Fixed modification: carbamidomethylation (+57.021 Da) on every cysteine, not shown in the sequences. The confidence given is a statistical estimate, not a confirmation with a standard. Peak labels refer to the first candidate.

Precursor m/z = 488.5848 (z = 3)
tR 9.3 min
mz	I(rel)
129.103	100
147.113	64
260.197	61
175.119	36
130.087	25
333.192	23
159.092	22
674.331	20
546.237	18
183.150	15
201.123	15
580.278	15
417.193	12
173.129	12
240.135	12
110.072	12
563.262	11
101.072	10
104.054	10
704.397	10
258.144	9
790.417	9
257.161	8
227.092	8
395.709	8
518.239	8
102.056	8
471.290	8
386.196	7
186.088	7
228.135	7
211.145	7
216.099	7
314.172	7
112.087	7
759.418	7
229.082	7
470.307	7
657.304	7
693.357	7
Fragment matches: 147.113: y1 +K, 580.278: y5, 693.357: y6 +L, 790.417: y7 +P, 395.709: y7++, 417.193: b3 +RME, 546.237: b4 +E, 674.331: b5 +K, 386.196: b6++ +P, 129.103: y1-H2O, 130.087: y1-NH3, 257.161: y2-H2O, 258.144: y2-NH3, 657.304: b5-NH3, 518.239: a4, 101.072: Q immonium, 102.056: E immonium, 104.054: M immonium, 112.087: R-NH3 immonium
Candidates:
#1 RMEEKPLSSMQK: 0.99
PTMs: none | Molecular formula: C60H106N18O20S2 | Theoretical neutral mass: 1462.7272 Da | Precursor error: +3.7 ppm | Matched intensity: 54% | Backbone bonds with an ion: 6 of 11 | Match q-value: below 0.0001 | Neutral mass: 1462.733 Da | Residues the ladder does not order: R1-E3, S8-Q11

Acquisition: This sample is of Mus musculus origin. Recorded for this sample: strain: GAN-KP gastric cancer cells; material: extracellular vesicles from conditioned medium. Proteolytic enzyme: trypsin. Run on Q Exactive.